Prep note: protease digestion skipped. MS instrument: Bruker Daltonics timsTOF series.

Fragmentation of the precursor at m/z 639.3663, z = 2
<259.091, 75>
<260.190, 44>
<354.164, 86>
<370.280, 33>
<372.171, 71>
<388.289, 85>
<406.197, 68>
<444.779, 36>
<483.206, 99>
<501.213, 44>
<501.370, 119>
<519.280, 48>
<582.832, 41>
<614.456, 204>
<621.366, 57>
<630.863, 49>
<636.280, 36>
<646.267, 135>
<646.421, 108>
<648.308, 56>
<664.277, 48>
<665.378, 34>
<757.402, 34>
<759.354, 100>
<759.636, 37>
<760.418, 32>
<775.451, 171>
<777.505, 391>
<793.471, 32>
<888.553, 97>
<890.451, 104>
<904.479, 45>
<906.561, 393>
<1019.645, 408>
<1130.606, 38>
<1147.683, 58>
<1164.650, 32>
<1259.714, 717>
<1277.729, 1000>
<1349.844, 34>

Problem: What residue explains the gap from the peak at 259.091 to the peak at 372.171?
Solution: The match is leucine or isoleucine (L/I): gap 113.080, residue mass 113.084.

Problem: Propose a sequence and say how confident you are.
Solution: EEIEYLLKKL
Probability: 99%

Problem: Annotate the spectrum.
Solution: {"b2": 259.091, "y2": 260.190, "b3-H2O": 354.164, "y3-H2O": 370.280, "b3": 372.171, "y3": 388.289, "int. IEY": 406.197, "y7-H2O++": 444.779, "b4-H2O": 483.206, "b4": 501.213, "y4": 501.370, "int. IEYL": 519.280, "y5": 614.456, "p-NH3++": 630.863, "a5": 636.280, "b5-H2O": 646.267, "b5": 664.277, "b6-H2O": 759.354, "y6": 777.505, "y7-H2O": 888.553, "b7": 890.451, "y7": 906.561, "y8": 1019.645, "p": 1277.729}